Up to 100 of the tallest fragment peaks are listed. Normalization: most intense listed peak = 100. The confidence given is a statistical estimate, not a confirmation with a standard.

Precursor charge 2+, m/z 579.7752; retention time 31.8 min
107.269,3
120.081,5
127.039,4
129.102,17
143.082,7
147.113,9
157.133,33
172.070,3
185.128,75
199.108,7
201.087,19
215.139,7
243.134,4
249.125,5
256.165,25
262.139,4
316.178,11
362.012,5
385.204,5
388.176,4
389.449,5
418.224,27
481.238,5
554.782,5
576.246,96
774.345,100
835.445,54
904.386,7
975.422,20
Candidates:
1. LAAEPTPGC[Carbamidomethyl]DK (prob. 0.99)
Mods: carbamidomethylation on C9
Monoisotopic mass: 1157.5387 Da
Precursor mass error: -2.4 ppm
Backbone bonds with an ion: 6 of 10
From protein: Xylulose kinase (Dmel\CG3544, Q9VPT2)
Protein's organism: Drosophila melanogaster
Neutral mass: 1157.536 Da
Marked peaks: 129.102 = y1-H2O, 143.082 = int(AA), 147.113 = y1, 157.133 = a2, 185.128 = b2, 199.108 = int(PT), 201.087 = int(AE), 256.165 = b3, 262.139 = y2, 385.204 = b4, 576.246 = y5, 774.345 = y7

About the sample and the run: The analysed material came from Drosophila melanogaster. Conditions of this sample: strain: w1118; material: sperm from seminal vesicles; time: 7 days old; medium: cornmeal medium. Peptides were produced with trypsin as the protease. The instrument was Q Exactive.